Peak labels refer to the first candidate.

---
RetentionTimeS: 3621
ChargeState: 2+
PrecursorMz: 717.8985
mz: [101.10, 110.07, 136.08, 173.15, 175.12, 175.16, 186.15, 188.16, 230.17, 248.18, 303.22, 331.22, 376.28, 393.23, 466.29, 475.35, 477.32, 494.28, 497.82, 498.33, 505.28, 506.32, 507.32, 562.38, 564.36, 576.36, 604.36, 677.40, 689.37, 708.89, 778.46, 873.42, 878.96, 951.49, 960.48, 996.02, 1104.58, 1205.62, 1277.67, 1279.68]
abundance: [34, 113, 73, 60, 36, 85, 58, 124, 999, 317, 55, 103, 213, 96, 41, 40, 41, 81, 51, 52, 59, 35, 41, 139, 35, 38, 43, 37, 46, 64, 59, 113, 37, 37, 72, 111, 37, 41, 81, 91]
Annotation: 136.08 is imm(Y), 230.17 is intact tag, 303.22 is a1+, 331.22 is b1+, 376.28 is y1+, 466.29 is a2+, 475.35 is y2+, 494.28 is b2+, 562.38 is y3+, 677.40 is y4+, 708.89 is precursor-H2O++, 778.46 is y5+, 873.42 is b5+, 1104.58 is y7+
Shortlist:
- [TMT6plex]-TYYTDSVK[TMT6plex]	0.99
Mods: a TMT 6/10/11-plex tag on the N-terminus and a TMT 6/10/11-plex tag on K8; Theoretical neutral mass: 1433.7808 Da; Matched intensity: 53%; Bond coverage: 7 of 7; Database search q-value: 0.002; From protein: IgH variable region (A0A291NGV8); Location: 76-83; Taxon: Felis catus; Neutral mass: 1433.782 Da; Termini: one end was not made by the enzyme; Order taken from the database: none

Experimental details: Taxon: Felis catus. Conditions of this sample: material: serum. Peptides were produced with trypsin as the protease. Recorded on Q Exactive.